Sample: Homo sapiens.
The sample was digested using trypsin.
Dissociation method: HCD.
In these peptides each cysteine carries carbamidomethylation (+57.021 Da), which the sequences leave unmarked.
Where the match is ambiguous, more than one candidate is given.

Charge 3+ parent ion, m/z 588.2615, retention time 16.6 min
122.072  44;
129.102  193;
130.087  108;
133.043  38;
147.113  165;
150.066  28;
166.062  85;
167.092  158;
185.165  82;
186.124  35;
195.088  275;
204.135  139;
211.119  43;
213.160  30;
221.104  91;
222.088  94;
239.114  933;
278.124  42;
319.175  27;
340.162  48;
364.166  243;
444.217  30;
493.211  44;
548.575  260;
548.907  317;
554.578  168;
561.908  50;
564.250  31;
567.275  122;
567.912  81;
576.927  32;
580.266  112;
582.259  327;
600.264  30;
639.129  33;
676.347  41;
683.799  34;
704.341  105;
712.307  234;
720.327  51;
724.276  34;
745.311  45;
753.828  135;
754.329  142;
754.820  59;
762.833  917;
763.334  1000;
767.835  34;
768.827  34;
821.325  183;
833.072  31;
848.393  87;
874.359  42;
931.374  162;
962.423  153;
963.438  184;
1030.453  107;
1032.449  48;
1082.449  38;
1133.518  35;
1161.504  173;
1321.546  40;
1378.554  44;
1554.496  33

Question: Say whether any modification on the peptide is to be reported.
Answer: No, nothing to report.

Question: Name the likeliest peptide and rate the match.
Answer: THTGERPYPCAECGK
Certainty: 0.99
Other candidates: n/a

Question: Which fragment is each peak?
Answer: 129.10 (y1-H2O+) | 130.09 (y1-NH3+) | 133.04 (imm C(cam)) | 147.11 (y1+) | 186.12 (y2-H2O+) | 204.14 (y2+) | 211.12 (a2+) | 221.10 (b2-H2O+) | 239.11 (b2+) | 340.16 (b3+) | 364.17 (y3+) | 444.22 (internal TGER) | 493.21 (y4+) | 554.58 (y14+++) | 564.25 (y5+) | 582.26 (parent-H2O+++) | 600.26 (b10++) | 683.80 (y11++) | 712.31 (y12++) | 724.28 (y6+) | 753.83 (y13-H2O++) | 754.33 (y13-H2O++ 13C) | 762.83 (y13++) | 763.33 (y13++ 13C) | 821.33 (y7+)